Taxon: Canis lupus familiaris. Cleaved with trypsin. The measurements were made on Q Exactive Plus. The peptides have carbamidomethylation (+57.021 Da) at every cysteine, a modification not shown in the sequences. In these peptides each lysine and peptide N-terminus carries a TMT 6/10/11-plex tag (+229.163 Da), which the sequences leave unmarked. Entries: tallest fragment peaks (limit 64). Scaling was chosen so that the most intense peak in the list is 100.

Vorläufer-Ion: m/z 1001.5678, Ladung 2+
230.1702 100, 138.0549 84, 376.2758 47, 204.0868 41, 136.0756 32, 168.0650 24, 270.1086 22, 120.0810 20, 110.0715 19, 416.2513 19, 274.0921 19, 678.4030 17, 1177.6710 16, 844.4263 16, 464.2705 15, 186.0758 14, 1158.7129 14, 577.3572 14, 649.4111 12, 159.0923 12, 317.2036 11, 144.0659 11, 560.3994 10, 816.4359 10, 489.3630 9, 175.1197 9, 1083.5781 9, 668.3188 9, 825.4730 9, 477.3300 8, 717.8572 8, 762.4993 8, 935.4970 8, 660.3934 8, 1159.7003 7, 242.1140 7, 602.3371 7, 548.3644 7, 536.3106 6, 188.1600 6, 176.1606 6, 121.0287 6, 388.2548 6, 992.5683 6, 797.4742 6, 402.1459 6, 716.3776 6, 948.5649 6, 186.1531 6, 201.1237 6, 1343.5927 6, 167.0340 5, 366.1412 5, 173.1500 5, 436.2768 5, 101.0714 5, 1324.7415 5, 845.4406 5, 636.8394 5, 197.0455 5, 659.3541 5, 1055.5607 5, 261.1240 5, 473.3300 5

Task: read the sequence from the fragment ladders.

The neutral mass is 2001.121 Da for the 2+ precursor at m/z 1001.5678.

In the y series, reading runs from the C-terminus and begins at water plus a proton (19.018):
y1 376.2758: +357.2580 = K(+229.16)
y2 477.3300: +101.0542 = T
y3 548.3644: +71.0344 = A
y4 649.4111: +101.0467 = T
y5 762.4993: +113.0882 = L/I
y6 948.5649: +186.0656 = W
y8 1158.7129: +210.1480 = a gap that fits L/I + P (order open)
From: last y ion; to: whole peptide (MH+); difference: 843.42 = an unassigned stretch

For the b series, read from the N-terminus and start from a proton (1.007):
b1 416.2513: +415.2440 = W with the terminal +229.16
b2 602.3371: +186.0858 = W
b3 659.3541: +57.0170 = G
b4 716.3776: +57.0235 = G
b5 844.4263: +128.0487 = Q

These singly charged ions give only part of the sequence: WWGGQ(210.1480 Da)WLTATK. L stands for leucine or isoleucine, which have the same mass.

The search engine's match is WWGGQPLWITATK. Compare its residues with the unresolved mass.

PL weighs 210.137, for the gap of 210.1480.
Total: 2001.124 Da calculated, 2001.121 Da from the precursor.

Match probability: 0.99
Labelled peaks:
mz,ion
376.2758,y1
477.3300,y2
548.3644,y3
649.4111,y4
762.4993,y5
948.5649,y6
1158.7129,y8
416.2513,b1
602.3371,b2
659.3541,b3
716.3776,b4
844.4263,b5
388.2548,a1
816.4359,a5
992.5683,p-H2O 2+
101.0714,imm. Q
159.0923,imm. W
230.1702,whole tag